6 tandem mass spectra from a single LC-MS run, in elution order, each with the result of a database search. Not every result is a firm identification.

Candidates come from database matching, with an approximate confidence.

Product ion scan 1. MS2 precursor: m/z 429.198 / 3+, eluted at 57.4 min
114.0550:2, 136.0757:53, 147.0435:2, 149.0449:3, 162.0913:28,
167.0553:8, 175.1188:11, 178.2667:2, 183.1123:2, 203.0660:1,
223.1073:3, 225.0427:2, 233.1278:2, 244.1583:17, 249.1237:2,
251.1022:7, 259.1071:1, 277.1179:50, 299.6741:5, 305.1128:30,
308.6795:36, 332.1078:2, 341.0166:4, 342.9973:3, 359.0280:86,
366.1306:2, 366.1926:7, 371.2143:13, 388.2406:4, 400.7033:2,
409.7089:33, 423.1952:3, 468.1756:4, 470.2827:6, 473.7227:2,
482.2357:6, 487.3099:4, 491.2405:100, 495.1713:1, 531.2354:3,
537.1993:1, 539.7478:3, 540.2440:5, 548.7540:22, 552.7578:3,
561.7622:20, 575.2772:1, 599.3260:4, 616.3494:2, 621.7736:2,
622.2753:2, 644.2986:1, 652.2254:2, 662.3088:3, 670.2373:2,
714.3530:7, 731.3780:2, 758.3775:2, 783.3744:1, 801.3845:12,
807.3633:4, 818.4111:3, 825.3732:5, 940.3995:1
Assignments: 175.12 y_1 +R, 388.24 y_3 +GR, 487.31 y_4 +V, 244.16 y_4++, 616.35 y_5 +E, 308.68 y_5++, 731.38 y_6 +D, 366.19 y_6++, 818.41 y_7 +S, 409.71 y_7++, 491.24 y_8++ +Y, 548.75 y_9++ +D, 305.11 b_2 +(+26)-YD, 468.18 b_3 +Y, 670.24 b_5 +SD, 371.21 y_3-NH3, 470.28 y_4-NH3, 599.33 y_5-NH3, 299.67 y_5-H2O++, 714.35 y_6-NH3, 801.38 y_7-NH3, 400.70 y_7-H2O++, 482.24 y_8-H2O++, 539.75 y_9-H2O++, 540.24 y_9-NH3++, 537.20 b_4-H2O, 652.23 b_5-H2O, 162.09 a_1, 277.12 a_2, 423.20 parent-H2O+++, 203.07 SD internal, 223.11 YS-CO internal, 251.10 YS internal, 332.11 SDE internal, 366.13 DYS internal, 495.17 YSDE internal, 136.08 Y immonium
Sequence: (+26)-YDYSDEVGRR
Confidence in the match: fairly high
Source protein: Condensin complex subunit 3 (YCG1, Q06680); Protein's organism: Saccharomyces cerevisiae; Precursor neutral mass: 1284.572 Da

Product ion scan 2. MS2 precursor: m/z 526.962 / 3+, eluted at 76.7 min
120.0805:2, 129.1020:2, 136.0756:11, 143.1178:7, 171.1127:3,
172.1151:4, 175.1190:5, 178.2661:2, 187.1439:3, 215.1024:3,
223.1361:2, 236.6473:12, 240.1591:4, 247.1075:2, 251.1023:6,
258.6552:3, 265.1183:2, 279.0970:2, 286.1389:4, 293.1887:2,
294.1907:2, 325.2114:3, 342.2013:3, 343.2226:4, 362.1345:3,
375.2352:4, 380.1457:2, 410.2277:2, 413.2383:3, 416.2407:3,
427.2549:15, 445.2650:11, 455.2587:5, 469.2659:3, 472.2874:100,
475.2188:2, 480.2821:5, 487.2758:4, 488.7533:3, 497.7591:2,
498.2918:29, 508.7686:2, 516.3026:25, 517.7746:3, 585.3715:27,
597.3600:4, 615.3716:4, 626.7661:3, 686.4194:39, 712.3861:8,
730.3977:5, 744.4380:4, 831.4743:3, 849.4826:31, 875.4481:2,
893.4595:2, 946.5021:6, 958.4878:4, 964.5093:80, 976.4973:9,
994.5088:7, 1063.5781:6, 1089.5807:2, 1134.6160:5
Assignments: 175.12 y_1 +R, 375.24 y_3 +SL, 472.29 y_4 +P, 236.65 y_4++, 585.37 y_5 +L, 293.19 y_5++, 686.42 y_6 +T, 849.48 y_7 +Y, 964.51 y_8 +D, 1063.58 y_9 +V, 1134.62 y_10 +A, 455.26 y_4-NH3, 831.47 y_7-H2O, 416.24 y_7-H2O++, 946.50 y_8-H2O, 143.12 AV-CO internal, 171.11 AV internal, 215.10 VD internal, 247.11 YT-H2O internal, 251.10 DY-CO internal, 265.12 YT internal, 279.10 DY internal, 286.14 AVD internal, 362.13 DYT-H2O internal, 380.15 DYT internal, 136.08 Y immonium
Sequence: TRGKAVDYTLPSLR as its M+2 isotope
Confidence in the match: fairly high
Source protein: Shugoshin (SGO1, Q08490); Protein's organism: Saccharomyces cerevisiae; Precursor neutral mass: 1577.864 Da (M+2 peak)

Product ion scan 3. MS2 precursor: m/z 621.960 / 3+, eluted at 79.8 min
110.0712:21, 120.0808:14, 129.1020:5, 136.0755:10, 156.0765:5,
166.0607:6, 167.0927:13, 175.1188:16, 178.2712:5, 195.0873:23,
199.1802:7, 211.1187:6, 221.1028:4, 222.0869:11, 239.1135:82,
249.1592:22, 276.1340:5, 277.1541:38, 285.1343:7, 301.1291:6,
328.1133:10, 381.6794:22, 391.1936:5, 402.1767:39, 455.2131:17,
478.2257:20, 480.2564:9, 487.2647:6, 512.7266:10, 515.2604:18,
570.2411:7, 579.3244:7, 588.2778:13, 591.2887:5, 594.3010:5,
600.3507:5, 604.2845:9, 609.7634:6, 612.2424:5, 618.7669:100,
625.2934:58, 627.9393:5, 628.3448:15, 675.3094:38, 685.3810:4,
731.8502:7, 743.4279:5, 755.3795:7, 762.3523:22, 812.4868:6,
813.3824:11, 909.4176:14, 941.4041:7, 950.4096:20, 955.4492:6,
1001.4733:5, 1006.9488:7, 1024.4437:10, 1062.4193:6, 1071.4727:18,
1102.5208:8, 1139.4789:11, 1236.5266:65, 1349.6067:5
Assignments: 175.12 y_1 +R, 391.19 y_3 +TD, 478.23 y_4 +S, 625.29 y_5 +F, 762.35 y_6 +H, 381.68 y_6++, 909.42 y_7 +F, 455.21 y_7++, 1024.44 y_8 +D, 512.73 y_8++, 1139.48 y_9 +D, 570.24 y_9++, 1236.53 y_10 +P, 618.77 y_10++, 1349.61 y_11 +L, 675.31 y_11++, 731.85 y_12++ +L, 813.38 y_13++ +Y, 588.28 y_14+++ +H, 239.11 b_2 +TH, 402.18 b_3 +Y, 515.26 b_4 +L, 628.34 b_5 +L, 955.45 b_8 +PDD, 1102.52 b_9 +F, 609.76 y_10-H2O++, 221.10 b_2-H2O, 211.12 a_2, 487.26 a_4, 600.35 a_5, 249.16 YL-CO internal, 277.15 YL internal, 285.13 FH internal, 301.13 HY internal, 328.11 PDD internal, 612.24 PDDFH internal, 110.07 H immonium, 120.08 F immonium, 136.08 Y immonium
Sequence: THYLLPDDFHFSTDR
Confidence in the match: high
Source protein: Condensin complex subunit 2 (BRN1, P38170); Protein's organism: Saccharomyces cerevisiae; Precursor neutral mass: 1862.858 Da

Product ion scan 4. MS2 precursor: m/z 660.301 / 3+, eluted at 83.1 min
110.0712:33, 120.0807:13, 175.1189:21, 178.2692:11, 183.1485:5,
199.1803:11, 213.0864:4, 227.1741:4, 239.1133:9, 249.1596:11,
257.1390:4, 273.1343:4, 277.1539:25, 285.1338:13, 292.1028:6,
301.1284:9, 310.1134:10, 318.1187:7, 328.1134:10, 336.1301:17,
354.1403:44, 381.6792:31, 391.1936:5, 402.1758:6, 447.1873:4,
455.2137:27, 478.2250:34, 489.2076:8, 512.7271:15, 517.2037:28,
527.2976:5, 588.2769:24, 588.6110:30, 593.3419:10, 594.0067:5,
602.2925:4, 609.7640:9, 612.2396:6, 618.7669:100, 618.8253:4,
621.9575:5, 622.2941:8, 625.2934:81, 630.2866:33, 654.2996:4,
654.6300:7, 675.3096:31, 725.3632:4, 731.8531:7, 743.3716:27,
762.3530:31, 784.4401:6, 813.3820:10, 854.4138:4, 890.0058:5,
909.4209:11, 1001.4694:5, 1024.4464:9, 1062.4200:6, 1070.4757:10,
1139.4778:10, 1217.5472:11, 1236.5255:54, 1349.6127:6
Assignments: 175.12 y_1 +R, 391.19 y_3 +TD, 478.23 y_4 +S, 625.29 y_5 +F, 762.35 y_6 +H, 381.68 y_6++, 909.42 y_7 +F, 455.21 y_7++, 1024.45 y_8 +D, 512.73 y_8++, 1139.48 y_9 +D, 1236.53 y_10 +P, 618.77 y_10++, 1349.61 y_11 +L, 675.31 y_11++, 731.85 y_12++ +L, 813.38 y_13++ +Y, 588.28 y_14+++ +H, 621.96 y_15+++ +T, 354.14 b_3 +DTH, 517.20 b_4 +Y, 630.29 b_5 +L, 743.37 b_6 +L, 1070.48 b_9 +PDD, 1217.55 b_10 +F, 609.76 y_10-H2O++, 336.13 b_3-H2O, 725.36 b_6-H2O, 489.21 a_4, 602.29 a_5, 654.30 parent-H2O+++, 654.63 parent-NH3+++, 199.18 LL-CO internal, 213.09 PD internal, 227.17 LL internal, 239.11 TH internal, 249.16 YL-CO internal, 257.14 FH-CO internal, 273.13 HY-CO internal, 277.15 YL internal, 285.13 FH internal, 301.13 HY internal, 328.11 PDD internal, 402.18 THY internal, 527.30 HYLL internal, 612.24 PDDFH internal, 110.07 H immonium, 120.08 F immonium, 588.61 y_14+++ isotope, 622.29 y_15+++ isotope
Sequence: DTHYLLPDDFHFSTDR
Confidence in the match: high
Source protein: Condensin complex subunit 2 (BRN1, P38170); Protein's organism: Saccharomyces cerevisiae; Precursor neutral mass: 1977.881 Da

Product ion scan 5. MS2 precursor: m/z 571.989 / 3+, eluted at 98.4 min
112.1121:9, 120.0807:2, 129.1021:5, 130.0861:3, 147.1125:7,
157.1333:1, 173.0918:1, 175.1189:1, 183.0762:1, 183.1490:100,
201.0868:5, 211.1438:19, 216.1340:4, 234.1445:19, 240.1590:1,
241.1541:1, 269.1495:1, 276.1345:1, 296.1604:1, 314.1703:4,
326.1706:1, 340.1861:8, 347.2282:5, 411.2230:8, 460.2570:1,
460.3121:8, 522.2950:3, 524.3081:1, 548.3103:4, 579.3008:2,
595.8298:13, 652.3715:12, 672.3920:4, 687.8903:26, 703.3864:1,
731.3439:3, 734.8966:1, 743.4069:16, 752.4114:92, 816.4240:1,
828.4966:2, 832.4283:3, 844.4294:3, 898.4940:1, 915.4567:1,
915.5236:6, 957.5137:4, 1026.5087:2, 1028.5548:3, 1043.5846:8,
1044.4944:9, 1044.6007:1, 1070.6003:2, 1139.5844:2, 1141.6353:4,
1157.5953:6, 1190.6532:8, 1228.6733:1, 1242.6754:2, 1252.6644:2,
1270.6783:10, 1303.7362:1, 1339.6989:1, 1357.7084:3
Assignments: 147.11 y_1 +K, 234.14 y_2 +S, 347.23 y_3 +L, 460.31 y_4 +I, 672.39 y_6 +PD, 828.50 y_7 +R, 915.52 y_8 +S, 1043.58 y_9 +Q, 522.30 y_9++, 1190.65 y_10 +F, 595.83 y_10++, 1303.74 y_11 +L, 652.37 y_11++, 687.89 y_12++ +A, 752.41 y_13++ +E, 211.14 b_2 +(+26)-AI, 340.19 b_3 +E, 411.22 b_4 +A, 524.31 b_5 +L, 129.10 y_1-H2O, 130.09 y_1-NH3, 216.13 y_2-H2O, 898.49 y_8-NH3, 743.41 y_13-H2O++, 183.15 a_2, 173.09 EA-CO internal, 183.08 EA-H2O internal, 201.09 EA internal, 276.13 FQ internal, 296.16 IEA-H2O internal, 314.17 IEA internal, 326.17 PDI internal, 460.26 ALFQ internal, 120.08 F immonium
Sequence: (+26)-AIEALFQSRPDILSK
Confidence in the match: medium
Precursor neutral mass: 1712.945 Da

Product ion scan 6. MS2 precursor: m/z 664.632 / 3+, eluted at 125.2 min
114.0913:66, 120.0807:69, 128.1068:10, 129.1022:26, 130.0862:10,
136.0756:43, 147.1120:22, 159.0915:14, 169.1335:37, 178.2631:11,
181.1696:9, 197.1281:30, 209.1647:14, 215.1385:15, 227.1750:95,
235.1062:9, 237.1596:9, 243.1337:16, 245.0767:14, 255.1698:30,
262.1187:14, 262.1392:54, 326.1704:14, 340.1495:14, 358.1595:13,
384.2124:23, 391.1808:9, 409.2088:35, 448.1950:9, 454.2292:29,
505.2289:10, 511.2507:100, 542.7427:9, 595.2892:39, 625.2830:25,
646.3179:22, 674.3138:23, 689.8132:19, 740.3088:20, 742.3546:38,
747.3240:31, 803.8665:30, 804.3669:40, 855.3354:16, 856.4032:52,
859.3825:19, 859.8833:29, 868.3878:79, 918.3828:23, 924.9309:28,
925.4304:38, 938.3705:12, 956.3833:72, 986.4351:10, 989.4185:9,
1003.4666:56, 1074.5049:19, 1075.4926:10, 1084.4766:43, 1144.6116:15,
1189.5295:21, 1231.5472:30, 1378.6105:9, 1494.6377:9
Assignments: 147.11 y_1 +K, 262.14 y_2 +D, 409.21 y_3 +F, 595.29 y_4 +W, 742.35 y_5 +F, 856.40 y_6 +N, 1003.47 y_7 +F, 1074.50 y_8 +A, 1189.53 y_9 +D, 197.13 b_2 +(+26)-AV, 326.17 b_3 +E, 454.23 b_4 +Q, 511.25 b_5 +G, 674.31 b_6 +Y, 918.38 b_8 +ED, 989.42 b_9 +A, 129.10 y_1-H2O, 130.09 y_1-NH3, 986.44 y_7-NH3, 169.13 a_2, 646.32 a_6, 245.08 ED internal, 262.12 FN internal, 448.20 NFW internal, 120.08 F immonium, 136.08 Y immonium, 159.09 W immonium
Sequence: (+26)-AVEQGYEDAFNFWFDK
Confidence in the match: medium
Precursor neutral mass: 1990.874 Da

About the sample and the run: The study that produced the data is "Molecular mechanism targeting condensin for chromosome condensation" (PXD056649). Sample species: Saccharomyces cerevisiae. Purified proteins crosslinked with BS3 (or EDC/NHS), resolved by SDS-PAGE, bands reduced, alkylated, digested with GluC plus trypsin or trypsin only; EASY-Spray 50 cm C18 nanoLC, Orbitrap Fusion Lumos, high/high MS and MS2 in Orbitrap. Recorded for this sample: material: recombinant Sgo1 (350-590) with Ycg1 (6-932, delta 499-555)-Brn1 (384-529); treatment: BS3 crosslinking; extract: gel band, trypsin digest. The protein sample was treated with trypsin for digestion. These spectra were measured on Orbitrap Fusion Lumos.